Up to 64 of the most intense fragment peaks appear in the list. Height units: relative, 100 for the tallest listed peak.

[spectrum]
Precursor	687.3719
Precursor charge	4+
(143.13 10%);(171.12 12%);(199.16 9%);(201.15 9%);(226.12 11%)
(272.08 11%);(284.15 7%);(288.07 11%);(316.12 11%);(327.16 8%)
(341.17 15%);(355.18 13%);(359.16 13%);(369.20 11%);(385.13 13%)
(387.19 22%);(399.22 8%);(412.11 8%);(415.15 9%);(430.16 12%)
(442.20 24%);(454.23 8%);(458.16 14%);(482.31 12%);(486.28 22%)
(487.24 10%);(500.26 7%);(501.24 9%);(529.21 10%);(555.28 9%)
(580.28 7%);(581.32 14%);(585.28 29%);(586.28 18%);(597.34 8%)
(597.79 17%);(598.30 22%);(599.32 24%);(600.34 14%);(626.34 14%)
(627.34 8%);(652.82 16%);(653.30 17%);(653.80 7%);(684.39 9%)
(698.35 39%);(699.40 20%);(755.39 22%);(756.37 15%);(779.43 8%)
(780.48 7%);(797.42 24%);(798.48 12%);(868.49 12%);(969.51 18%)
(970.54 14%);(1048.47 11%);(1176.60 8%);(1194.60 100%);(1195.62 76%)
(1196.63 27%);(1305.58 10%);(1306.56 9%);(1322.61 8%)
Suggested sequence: VTDVAVLVVAADDGVQPQTIEAISHAK, almost certain
Mods: none; Chemical formula: C120H200N32O41; Calculated monoisotopic mass: 2745.4549 Da; Precursor mass error: +1.3 ppm; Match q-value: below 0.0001; Protein match: Translation initiation factor IF-2 (infB, Q10XM3); Species: Trichodesmium erythraeum; Measured neutral mass: 2745.458 Da; Order not fixed by the main ion series: V1-T2, V9-V15, P17-Q18, H25-K27
Fragment annotation:
355.18: y3
442.20: y4
555.28: y5
626.34: y6
755.39: y7
868.49: y8
969.51: y9
1194.60: y11
597.79: y11++
1322.61: y12
201.15: b2
316.12: b3
415.15: b4
486.28: b5
585.28: b6
698.35: b7
399.22: b8++
1176.60: y11-H2O
779.43: b8-H2O
288.07: a3
387.19: a4
797.42: b8 or y15++
699.40: b7 iso1
970.54: y9 iso1
1195.62: y11 iso1

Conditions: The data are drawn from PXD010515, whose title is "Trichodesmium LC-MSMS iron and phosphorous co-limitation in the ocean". Derived from Trichodesmium erythraeum IMS101. Recorded for this sample: strain: IMS101. Digestion: trypsin. Spectra from Orbitrap Fusion. The fragment scans are low resolution (about ±0.5 m/z).